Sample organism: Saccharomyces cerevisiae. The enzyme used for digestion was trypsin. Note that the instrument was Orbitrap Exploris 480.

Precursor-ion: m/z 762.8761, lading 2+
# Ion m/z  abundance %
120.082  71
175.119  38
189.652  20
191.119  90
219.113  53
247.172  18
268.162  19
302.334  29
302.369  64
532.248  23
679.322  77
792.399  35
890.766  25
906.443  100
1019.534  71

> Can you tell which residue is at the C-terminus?
R = arginine.

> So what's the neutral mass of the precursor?
With 1.00728 as the proton mass, (m/z − 1.00728) × 2 = 1523.738 Da.

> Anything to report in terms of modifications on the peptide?
Modifications to report: none.

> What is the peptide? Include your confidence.
AFESALNIFNQDR, secure

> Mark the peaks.
120.082 (F immonium), 175.119 (y1), 191.119 (a2), 219.113 (b2), 532.248 (y4), 679.322 (y5), 792.399 (y6), 906.443 (y7), 1019.534 (y8)

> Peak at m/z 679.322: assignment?
The signal at m/z 679.322 corresponds to y5, namely the last 5 residues (FNQDR), charge 1+.

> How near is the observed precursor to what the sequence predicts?
From the calculated m/z, 762.8757, an error of +0.5 ppm follows.